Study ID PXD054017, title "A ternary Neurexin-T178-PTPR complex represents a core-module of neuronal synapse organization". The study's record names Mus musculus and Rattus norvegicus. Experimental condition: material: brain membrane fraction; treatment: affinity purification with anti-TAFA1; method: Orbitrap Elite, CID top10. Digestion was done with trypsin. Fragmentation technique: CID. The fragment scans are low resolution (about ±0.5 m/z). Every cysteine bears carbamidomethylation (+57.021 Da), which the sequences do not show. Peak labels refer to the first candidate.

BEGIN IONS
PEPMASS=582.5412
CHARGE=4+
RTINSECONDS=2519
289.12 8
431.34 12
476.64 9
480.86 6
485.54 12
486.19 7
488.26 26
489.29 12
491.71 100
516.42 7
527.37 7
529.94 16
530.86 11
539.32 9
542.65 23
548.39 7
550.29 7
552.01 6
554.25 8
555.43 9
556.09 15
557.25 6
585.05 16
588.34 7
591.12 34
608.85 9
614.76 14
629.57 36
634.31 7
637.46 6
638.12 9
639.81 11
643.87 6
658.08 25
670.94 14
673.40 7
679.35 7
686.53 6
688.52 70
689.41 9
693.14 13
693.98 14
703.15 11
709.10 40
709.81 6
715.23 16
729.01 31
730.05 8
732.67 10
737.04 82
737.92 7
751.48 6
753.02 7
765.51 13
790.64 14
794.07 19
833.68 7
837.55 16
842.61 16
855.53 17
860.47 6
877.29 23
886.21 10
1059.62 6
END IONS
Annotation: [(860.47, "y8"), (639.81, "y12(2+)"), (688.52, "y13(2+) +P"), (737.04, "y14(2+) +P"), (491.71, "y14(3+)"), (765.51, "y15(2+) +G"), (794.07, "y16(2+) +G"), (529.94, "y16(3+)"), (886.21, "y18(2+) +PS"), (591.12, "y18(3+)"), (614.76, "y19(3+) +A"), (643.87, "y20(3+) +S"), (715.23, "y22(3+) +DV"), (486.19, "b5"), (679.35, "y13-18(2+)"), (539.32, "b6-18"), (516.42, "b12-18(2+)"), (837.55, "y17(2+) or b10-18"), (855.53, "b10 or b18-18(2+)")]
Rank 1: LADVSAPSGGPPPPHSPYSGPPSR
Confidence in the match: very high, 99%
Chemical formula: C103H155N29O33
Precursor error: +0.6 ppm
Backbone bonds with an ion: 10 of 23
Order not fixed by the main ion series: L1-A2, D3-V4, P7-S8, P13-S16, P17-R24